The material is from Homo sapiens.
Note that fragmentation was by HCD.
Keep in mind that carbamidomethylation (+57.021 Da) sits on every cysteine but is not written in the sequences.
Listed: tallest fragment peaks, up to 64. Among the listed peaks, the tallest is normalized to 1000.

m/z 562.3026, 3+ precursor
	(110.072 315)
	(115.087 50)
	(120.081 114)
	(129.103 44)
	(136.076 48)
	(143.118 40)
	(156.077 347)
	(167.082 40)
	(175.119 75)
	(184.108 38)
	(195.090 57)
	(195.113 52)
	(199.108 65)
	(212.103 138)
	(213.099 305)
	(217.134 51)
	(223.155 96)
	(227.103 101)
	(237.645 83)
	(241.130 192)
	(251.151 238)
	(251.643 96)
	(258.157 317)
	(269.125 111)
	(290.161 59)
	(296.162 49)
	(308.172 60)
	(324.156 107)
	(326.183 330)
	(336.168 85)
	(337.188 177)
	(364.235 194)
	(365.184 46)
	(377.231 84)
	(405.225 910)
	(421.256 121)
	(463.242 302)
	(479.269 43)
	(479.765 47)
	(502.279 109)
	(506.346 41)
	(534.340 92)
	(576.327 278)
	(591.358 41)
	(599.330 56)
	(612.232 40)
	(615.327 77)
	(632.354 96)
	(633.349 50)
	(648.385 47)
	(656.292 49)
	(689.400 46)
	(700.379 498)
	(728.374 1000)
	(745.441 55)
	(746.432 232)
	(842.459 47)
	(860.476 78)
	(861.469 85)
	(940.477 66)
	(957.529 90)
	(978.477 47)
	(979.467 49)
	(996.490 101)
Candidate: TRFPPEPNGILHIGH
Conf.: 99%
Close rivals: none
Modified residues: none
Explained intensity: 82%
Backbone bonds with an ion: 13 of 14
Stretches of unproven order: T1-R2
Fragment annotation:
156.08 y1+
213.10 y2+
326.18 y3+
463.24 y4+
576.33 y5+
746.43 y7+
860.48 y8+
957.53 y9+
479.27 y9++
258.16 b2+
405.23 b3+
502.28 b4+
251.64 b4++
599.33 b5+
728.37 b6+
996.49 b9+
195.09 y2-H2O+
308.17 y3-H2O+
241.13 b2-NH3+
978.48 b9-H2O+
979.47 b9-NH3+
377.23 a3+
700.38 a6+
184.11 PN-CO internal
195.11 PP internal
199.11 PE-CO internal
212.10 PN internal
223.16 LH-CO internal
227.10 PE internal
251.15 LH internal
269.13 PNG internal
324.16 PPE internal
364.24 ILH internal
421.26 GILH internal
632.35 PNGILH internal
110.07 immonium H
120.08 immonium F
479.77 y9++ isotope